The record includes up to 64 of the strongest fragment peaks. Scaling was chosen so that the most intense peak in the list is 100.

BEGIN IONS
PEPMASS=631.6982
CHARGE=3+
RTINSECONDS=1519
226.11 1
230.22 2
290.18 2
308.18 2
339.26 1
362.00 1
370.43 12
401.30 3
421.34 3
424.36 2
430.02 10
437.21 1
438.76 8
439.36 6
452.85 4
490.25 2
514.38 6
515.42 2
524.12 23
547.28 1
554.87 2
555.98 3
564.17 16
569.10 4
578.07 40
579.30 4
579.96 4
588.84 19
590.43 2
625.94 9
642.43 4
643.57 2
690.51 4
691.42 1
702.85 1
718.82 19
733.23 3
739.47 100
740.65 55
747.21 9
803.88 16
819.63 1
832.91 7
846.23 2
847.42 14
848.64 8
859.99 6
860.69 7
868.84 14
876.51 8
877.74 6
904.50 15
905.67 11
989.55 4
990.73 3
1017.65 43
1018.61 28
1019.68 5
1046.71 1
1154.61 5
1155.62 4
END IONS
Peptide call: [TMT6plex]-PYVEEGLHPQIIIR (confidence 0.90)
Modifications: a TMT 6/10/11-plex tag on the N-terminus
Elemental formula: C85[13C]4H142N21[15N]O23
Calculated mass: 1892.0723 Da
Intensity explained: 72%
Measured neutral mass: 1892.073 Da
Residues the ladder does not order: P1-Y2, V3-E4
Labelled peaks:
  739.47 y6
  740.65 y6 iso1
  1017.65 b7
  578.07 b8^2
  1018.61 b7 iso1
  524.12 y9^2
  588.84 y10^2
  803.88 b12^2
  904.50 b6
  847.42 b5
  370.43 y6^2
  747.21 b11^2
  625.94 parent-H2O^3
  876.51 y7
  438.76 y7^2
  859.99 b13^2
  514.38 y4
  1154.61 b8
  642.43 y5
  989.55 y8
  1155.62 b8 iso1
  401.30 y3
  643.57 y5 iso1
  490.25 b2
  515.42 y4 iso1
  1046.71 y9

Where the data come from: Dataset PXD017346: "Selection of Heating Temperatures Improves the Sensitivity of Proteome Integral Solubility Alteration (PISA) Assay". Source organism: Homo sapiens. Sample details: material: cell line lysate. Proteolytic enzyme: trypsin. Run on Orbitrap Fusion, fragmented with CID. The fragment scans are low resolution (about ±0.5 m/z).